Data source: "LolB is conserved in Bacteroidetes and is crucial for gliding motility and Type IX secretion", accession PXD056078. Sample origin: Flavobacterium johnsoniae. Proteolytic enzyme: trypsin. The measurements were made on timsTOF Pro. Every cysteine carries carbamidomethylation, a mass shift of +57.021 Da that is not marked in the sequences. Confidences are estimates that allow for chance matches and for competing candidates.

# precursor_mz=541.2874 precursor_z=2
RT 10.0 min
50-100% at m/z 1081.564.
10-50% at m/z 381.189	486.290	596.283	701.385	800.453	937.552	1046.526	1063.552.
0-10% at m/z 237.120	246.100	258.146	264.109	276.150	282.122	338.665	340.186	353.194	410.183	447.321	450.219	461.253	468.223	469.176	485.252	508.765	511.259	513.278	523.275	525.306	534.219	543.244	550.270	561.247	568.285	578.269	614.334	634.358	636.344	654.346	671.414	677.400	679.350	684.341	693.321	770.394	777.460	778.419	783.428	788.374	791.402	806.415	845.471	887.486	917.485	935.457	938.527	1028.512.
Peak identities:
276.150 → y(2) +EK
486.290 → y(4) +PI
701.385 → y(6) +SQ
800.453 → y(7) +V
282.122 → b(3) +GSH
381.189 → b(4) +V
468.223 → b(5) +S
596.283 → b(6) +Q
693.321 → b(7) +P
806.415 → b(8) +I
935.457 → b(9) +E
258.146 → y(2)-H2O
783.428 → y(7)-NH3
264.109 → b(3)-H2O
578.269 → b(6)-H2O
353.194 → a(4)
568.285 → a(6)
778.419 → a(8)
1081.564 → prec
340.186 → int(PIE)
Leading candidate: GSHVSQPIEK (very high)
Modified residues: none
Elemental formula: C46H76N14O16
Theoretical neutral mass: 1080.5564 Da
Precursor mass error: +3.6 ppm
Explained intensity: 66%
Cleavages seen: 7 of 9
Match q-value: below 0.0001
Organism: Flavobacterium johnsoniae
Precursor neutral mass: 1080.560 Da
Residues the ladder does not order: G1-H3